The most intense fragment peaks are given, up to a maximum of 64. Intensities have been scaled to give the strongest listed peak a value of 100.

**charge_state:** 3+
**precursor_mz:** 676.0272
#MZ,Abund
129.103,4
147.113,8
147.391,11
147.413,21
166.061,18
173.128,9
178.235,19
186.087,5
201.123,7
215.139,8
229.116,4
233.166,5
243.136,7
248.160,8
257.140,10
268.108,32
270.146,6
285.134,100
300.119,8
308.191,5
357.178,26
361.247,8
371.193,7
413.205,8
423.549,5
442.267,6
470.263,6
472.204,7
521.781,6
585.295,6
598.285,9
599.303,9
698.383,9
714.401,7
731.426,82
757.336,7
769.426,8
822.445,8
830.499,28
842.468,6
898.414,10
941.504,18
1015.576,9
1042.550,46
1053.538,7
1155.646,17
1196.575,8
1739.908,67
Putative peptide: LENLQ[+0.9840]PSDLGQVGEAIITK - 98%
Molecular formula: C88H148N22O32
Precursor mass error: -1.6 ppm
Matched intensity: 36%
Bond coverage: 11 of 18
Measured neutral mass: 2025.060 Da
Matched peaks:
ion	m/z
y7	731.43
y8	830.50
b3	357.18
b8	898.41
y10	1015.58
int PSDLGQ	598.29
b5	599.30
y2	248.16
y1	147.11
a2	215.14
b11	1196.58
int PSDL	413.21
y3	361.25
int PSD	300.12
b2	243.14
y14++	714.40
int GEAI	371.19
b4	470.26
a4	442.27
y1-H2O	129.10

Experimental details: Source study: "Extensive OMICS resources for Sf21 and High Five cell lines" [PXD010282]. The study covers Spodoptera frugiperda and Trichoplusia ni. Experimental condition: strain: High Five; material: cells; extract: tryptic peptides, high pH reversed-phase prefractionated; method: MaxQuant Andromeda peak list, HCD FTMS. The enzyme used for digestion was trypsin. Where isotope peaks gave a fragment's charge, it was converted to its singly charged m/z.